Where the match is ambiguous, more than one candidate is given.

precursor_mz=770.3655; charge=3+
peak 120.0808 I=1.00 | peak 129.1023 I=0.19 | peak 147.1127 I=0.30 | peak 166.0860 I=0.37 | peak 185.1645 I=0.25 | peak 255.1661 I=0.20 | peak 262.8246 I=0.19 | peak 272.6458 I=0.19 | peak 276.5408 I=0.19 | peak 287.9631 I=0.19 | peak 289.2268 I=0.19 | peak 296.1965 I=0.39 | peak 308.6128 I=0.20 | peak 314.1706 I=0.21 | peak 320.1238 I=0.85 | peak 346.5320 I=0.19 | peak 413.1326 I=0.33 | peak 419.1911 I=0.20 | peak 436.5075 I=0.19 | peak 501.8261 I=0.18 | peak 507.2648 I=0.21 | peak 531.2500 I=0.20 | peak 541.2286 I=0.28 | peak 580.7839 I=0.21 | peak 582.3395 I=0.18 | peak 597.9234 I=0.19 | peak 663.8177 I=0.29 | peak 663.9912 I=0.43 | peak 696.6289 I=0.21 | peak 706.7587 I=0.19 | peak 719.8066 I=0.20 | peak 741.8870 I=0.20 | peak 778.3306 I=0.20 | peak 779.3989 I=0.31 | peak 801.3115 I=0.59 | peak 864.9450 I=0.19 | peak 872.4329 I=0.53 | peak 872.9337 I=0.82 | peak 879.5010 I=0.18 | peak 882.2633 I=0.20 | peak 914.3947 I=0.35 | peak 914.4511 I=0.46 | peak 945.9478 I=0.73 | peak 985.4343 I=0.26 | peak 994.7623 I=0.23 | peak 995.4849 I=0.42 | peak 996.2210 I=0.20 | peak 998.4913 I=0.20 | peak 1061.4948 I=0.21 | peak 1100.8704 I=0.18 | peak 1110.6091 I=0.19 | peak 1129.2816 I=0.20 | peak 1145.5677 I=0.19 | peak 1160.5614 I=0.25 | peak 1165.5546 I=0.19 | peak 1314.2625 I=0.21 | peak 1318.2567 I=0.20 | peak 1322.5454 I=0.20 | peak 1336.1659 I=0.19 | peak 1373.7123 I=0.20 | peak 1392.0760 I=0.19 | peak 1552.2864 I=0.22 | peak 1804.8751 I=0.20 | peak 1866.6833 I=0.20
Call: DGFVM[Oxidation]GEGAGVLVM[Oxidation]ESLEHATK (90%)
Modified residues: oxidation on M5 and oxidation on M14
Molecular formula: C98H157N25O35S2
Intensity explained: 41%
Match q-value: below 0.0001
Protein's organism: Chlamydomonas reinhardtii
Annotation: 147.1127 is y1, 914.4511 is y8, 1061.4948 is y9, 531.2500 is y9 2+, 1160.5614 is y10, 580.7839 is y10 2+, 779.3989 is y15 2+, 872.4329 is y17 2+, 945.9478 is y18 2+, 995.4849 is y19 2+, 663.9912 is y19 3+, 320.1238 is b3, 419.1911 is b4, 129.1023 is y1-H2O, 741.8870 is y14-H2O 2+, 120.0808 is F immonium, 872.9337 is y17 2+ 13C

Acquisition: Sample source (organism): Chlamydomonas reinhardtii. The sample: material: soluble secretome of mating gametes; extract: SDS-PAGE gel slice, tryptic digest. Cleaved with trypsin. Recorded on Orbitrap Fusion.